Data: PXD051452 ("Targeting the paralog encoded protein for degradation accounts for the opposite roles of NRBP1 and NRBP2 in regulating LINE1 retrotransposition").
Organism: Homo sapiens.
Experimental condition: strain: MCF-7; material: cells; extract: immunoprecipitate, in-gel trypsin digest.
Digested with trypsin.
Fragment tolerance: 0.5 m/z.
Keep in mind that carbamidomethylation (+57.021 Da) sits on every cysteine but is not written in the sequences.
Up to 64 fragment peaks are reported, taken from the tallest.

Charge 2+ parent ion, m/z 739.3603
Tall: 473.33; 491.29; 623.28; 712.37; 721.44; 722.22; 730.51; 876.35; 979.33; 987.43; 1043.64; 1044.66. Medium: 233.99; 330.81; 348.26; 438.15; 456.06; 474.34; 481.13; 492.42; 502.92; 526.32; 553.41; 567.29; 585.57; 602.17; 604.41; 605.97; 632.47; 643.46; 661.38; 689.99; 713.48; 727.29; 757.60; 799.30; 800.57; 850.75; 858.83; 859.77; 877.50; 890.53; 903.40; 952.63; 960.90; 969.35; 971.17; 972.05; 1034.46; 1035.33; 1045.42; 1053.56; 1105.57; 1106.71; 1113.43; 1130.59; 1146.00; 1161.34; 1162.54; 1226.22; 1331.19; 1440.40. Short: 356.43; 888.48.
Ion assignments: y3 at 348.26, y4 at 491.29, y5 at 604.41, y6 at 661.38, y8 at 876.35, y9^2+ at 502.92, y10 at 1105.57, y10^2+ at 553.41, y12^2+ at 632.47, y13^2+ at 689.99, b6 at 602.17, b10 at 987.43, b11 at 1130.59, y6-18 at 643.46, b7-18 at 712.37, b8-18 at 799.30, prec-18^2+ at 730.51, y4 isotope at 492.42, b7-18 isotope at 713.48, y8 isotope at 877.50, y10 isotope at 1106.71
Candidate: VDGTTQQSGIE[Methyl]NSK
Estimated confidence: probable
Modified residues: methylation on E11 | Precursor error: +0.3 ppm | Precursor neutral mass: 1476.706 Da